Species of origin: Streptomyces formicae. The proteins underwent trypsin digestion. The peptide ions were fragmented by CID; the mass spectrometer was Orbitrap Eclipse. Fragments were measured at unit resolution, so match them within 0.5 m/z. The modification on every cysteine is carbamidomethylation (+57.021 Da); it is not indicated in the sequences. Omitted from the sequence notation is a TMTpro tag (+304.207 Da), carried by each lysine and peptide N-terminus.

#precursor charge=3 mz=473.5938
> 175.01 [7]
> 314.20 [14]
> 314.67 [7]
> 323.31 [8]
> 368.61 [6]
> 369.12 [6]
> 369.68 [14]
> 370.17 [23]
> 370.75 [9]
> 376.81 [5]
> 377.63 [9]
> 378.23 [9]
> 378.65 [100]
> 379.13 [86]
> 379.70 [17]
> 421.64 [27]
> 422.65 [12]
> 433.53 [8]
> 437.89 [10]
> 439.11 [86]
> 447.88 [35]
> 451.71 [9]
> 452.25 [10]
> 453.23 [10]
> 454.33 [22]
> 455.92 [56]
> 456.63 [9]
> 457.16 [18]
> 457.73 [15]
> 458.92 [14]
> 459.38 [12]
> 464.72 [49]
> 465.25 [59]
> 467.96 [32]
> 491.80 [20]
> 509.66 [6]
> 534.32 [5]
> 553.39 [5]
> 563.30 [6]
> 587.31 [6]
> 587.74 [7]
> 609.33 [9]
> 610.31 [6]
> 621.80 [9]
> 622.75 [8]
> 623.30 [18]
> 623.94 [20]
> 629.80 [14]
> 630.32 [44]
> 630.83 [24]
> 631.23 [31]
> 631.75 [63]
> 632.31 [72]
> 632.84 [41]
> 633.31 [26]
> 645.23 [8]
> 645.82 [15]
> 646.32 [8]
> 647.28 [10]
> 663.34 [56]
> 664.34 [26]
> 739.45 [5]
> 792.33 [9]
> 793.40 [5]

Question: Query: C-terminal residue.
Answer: Arginine, R.

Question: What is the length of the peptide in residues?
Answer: 9 residues in total.

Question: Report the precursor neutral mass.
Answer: From (m/z − 1.00728) × 3 we get 1417.760 Da.

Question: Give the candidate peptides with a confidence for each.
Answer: QTEERPQAR
Match probability: 98%
Lower-ranked matches: none

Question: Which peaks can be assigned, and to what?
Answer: 175.01 (y1), 314.20 (y5 2+), 378.65 (y6 2+), 467.96 (precursor-H2O 3+), 534.32 (b2), 587.31 (b7 2+), 623.30 (b8 2+), 645.23 (b3-H2O), 663.34 (b3), 664.34 (b3 iso1), 739.45 (y6-NH3), 792.33 (b4), 793.40 (b4 iso1)

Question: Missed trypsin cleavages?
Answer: There are none.

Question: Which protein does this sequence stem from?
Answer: Tyrosine--tRNA ligase (tyrS, A0A291Q4S8), residues 285 to 293.

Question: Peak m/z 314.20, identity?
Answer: At m/z 314.20: y5 2+, corresponding to the last 5 residues (RPQAR), charge 2+.

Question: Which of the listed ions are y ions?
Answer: y1, y5 and y6.